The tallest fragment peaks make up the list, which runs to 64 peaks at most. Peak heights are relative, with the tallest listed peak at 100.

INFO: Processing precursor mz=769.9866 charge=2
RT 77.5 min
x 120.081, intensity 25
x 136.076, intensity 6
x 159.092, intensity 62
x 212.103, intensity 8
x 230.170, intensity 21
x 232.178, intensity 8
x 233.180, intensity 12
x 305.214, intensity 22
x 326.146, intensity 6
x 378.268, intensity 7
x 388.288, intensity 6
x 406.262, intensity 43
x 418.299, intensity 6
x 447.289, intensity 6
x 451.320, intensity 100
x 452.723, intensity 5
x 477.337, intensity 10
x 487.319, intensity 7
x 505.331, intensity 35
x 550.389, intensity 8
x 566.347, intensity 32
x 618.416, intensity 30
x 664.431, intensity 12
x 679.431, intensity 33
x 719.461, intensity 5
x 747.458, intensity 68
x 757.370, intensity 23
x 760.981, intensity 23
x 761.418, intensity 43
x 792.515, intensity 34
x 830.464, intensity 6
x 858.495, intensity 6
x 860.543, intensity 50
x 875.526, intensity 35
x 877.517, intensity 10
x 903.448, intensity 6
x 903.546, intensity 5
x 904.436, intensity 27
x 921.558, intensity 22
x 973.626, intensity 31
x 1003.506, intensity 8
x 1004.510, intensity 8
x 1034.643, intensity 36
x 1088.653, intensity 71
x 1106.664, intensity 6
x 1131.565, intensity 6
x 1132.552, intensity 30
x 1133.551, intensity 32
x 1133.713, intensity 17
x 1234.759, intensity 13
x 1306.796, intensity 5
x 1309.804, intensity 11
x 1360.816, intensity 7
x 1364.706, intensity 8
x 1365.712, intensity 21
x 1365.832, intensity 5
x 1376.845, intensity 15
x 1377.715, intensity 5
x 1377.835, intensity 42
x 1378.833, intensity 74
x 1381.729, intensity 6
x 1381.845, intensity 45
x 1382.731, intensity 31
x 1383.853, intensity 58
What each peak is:
y1 +K(+304.21)	451.32
y2 +D	566.35
y3 +L	679.43
y4 +L	792.52
y5 +E	921.56
y6 +L	1034.64
y7 +V	1133.71
b1 +(+304.21)-T	406.26
b2 +V	505.33
b3 +L	618.42
b4 +E	747.46
b5 +L	860.54
b6 +L	973.63
b7 +D	1088.65
y5-H2O	903.55
b2-H2O	487.32
a1	378.27
a2	477.34
a4	719.46
p-H2O 2+	760.98
tag ion	305.21
Candidate: (+304.21)-TVLELLDK(+304.21)
Chance of being right: 99%
Calculated mass: 1537.9576 Da
Precursor error: +0.7 ppm
Cleavages seen: 7 of 7
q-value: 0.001
Source protein: 14-3-3 protein theta (Ywhaq, P68254)
Location: 96-103
Taxon: Mus musculus
Observed mass: 1537.959 Da
Cleavage: one end was not made by the enzyme
Stretches of unproven order: none

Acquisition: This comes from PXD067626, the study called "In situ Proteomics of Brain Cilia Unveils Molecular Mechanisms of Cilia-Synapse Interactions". Sample: Mus musculus. Recorded for this sample: extract: streptavidin-enriched biotinylated proteins; fraction: fraction 7. The proteins were cleaved with trypsin. Fragmentation technique: HCD.